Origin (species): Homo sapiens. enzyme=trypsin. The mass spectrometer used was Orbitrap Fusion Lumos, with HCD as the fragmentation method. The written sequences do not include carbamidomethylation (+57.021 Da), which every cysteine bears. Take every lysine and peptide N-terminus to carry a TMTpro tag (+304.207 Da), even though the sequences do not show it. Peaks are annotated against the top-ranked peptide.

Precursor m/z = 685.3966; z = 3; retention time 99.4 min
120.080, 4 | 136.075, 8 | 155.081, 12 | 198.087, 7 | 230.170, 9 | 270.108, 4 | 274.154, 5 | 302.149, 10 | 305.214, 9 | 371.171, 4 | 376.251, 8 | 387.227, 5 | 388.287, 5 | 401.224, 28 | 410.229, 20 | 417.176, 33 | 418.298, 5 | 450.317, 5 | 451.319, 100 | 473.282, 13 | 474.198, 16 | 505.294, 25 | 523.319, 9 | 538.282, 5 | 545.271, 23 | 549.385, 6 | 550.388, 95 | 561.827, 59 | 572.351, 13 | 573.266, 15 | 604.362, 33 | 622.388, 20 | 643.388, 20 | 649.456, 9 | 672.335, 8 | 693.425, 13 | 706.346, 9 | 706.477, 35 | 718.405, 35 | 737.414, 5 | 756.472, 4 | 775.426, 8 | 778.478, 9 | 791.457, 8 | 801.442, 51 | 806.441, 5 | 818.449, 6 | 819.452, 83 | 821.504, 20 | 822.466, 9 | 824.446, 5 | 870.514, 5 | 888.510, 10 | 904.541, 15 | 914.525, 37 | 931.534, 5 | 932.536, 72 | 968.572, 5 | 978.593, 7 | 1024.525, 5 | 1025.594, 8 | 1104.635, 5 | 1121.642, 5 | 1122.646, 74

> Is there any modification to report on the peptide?
No, nothing to report.

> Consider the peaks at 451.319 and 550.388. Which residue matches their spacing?
With a residue mass of 99.068, valine (V) matches the gap of 99.069.

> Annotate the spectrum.
120.080 -> imm F; 155.081 -> int(PG); 302.149 -> int(PGF); 305.214 -> cleaved tag; 376.251 -> b1; 417.176 -> int(PGFD); 451.319 -> y1; 474.198 -> int(PGFDG); 505.294 -> b2; 550.388 -> y2; 561.827 -> y8²⁺; 573.266 -> int(PGFDGV); 604.362 -> b3; 649.456 -> y3; 706.477 -> y4; 718.405 -> b4; 791.457 -> a5; 801.442 -> b5-H2O; 819.452 -> b5; 821.504 -> y5; 904.541 -> a6; 914.525 -> b6-H2O; 932.536 -> b6; 968.572 -> y6; 1025.594 -> y7; 1104.635 -> y8-H2O; 1122.646 -> y8

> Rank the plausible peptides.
{"AEVNTIPGFDGVVK": "near certain"}

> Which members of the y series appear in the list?
y1, y2, y3, y4, y5, y6, y7 and y8.